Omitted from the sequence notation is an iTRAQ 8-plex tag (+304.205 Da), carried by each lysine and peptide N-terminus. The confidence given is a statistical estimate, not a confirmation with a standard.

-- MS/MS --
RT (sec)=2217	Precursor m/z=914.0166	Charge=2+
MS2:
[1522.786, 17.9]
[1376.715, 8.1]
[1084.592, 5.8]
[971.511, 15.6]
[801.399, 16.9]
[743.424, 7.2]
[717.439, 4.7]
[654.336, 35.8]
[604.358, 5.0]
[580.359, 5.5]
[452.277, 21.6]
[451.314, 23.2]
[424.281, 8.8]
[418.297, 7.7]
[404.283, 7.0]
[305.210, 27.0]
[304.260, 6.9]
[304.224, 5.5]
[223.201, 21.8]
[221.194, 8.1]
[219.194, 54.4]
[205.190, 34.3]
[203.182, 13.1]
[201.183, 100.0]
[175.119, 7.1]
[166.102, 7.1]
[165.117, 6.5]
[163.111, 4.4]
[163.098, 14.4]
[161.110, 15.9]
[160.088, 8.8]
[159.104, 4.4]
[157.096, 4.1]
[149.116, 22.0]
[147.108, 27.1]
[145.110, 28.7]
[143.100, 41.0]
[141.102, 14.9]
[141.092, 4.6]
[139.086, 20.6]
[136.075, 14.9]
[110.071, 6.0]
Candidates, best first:
  FSDFLGLYEK (0.90)
Molecular formula: C73[13C]14H131N17[15N]2O23
Share of listed intensity explained: 27%
Bonds covered: 7 of 9
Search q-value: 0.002
What each peak is:
- 136.075: imm. Y
- 305.210: whole tag
- 424.281: a1
- 451.314: y1
- 452.277: b1
- 580.359: y2
- 654.336: b3
- 743.424: y3
- 801.399: b4
- 971.511: b6
- 1084.592: b7
- 1376.715: b9

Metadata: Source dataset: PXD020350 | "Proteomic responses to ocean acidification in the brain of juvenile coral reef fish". Taxonomy: Acanthochromis polyacanthus. Sample details: material: whole brain; time: juvenile, 5 weeks old; extract: protein, tryptic peptides, SCX fractionated; mixed channels: control and elevated CO2 (short-term, long-term, inter-generational) for sensitive and tolerant parental phenotypes. The enzyme used for digestion was trypsin. Acquisition was done on Q Exactive HF.